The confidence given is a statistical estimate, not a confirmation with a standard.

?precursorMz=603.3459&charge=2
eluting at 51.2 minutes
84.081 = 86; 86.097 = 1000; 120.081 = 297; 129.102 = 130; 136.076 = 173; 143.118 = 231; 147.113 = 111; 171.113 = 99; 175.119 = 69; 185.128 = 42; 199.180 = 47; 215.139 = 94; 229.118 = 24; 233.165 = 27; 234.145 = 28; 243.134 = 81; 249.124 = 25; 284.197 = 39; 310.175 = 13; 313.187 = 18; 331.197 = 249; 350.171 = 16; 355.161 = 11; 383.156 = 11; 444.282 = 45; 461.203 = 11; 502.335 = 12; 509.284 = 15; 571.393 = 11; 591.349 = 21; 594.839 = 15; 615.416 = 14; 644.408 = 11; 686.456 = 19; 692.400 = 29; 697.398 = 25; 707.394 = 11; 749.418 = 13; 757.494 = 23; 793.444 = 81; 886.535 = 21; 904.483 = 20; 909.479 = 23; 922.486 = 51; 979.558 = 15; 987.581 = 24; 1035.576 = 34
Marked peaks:
* 147.113 = y1
* 234.145 = y2
* 331.197 = y3
* 444.282 = y4
* 591.349 = y5
* 692.400 = y6
* 793.444 = y7
* 922.486 = y8
* 1035.576 = y9
* 171.113 = b2
* 284.197 = b3
* 129.102 = y1-H2O
* 313.187 = y3-H2O
* 904.483 = y8-H2O
* 509.284 = y9-H2O^2
* 143.118 = a2
* 215.139 = IE-CO internal
* 243.134 = IE internal
* 249.124 = TF internal
* 350.171 = TTF internal
* 84.081 = imm K-NH3
* 86.097 = imm L/I
* 120.081 = imm F
Call: GIIETTFLPSK
Probability: 99%
Other possibilities: nothing close
Mods: none | Monoisotopic mass: 1204.6703 Da | Precursor error: +5.7 ppm | Explained intensity: 81% | Backbone bonds with an ion: 9 of 10 | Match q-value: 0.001 | Observed mass: 1204.677 Da | Specificity: one end was not made by the enzyme

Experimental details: Digestion was done with trypsin. The instrument was Q Exactive HF.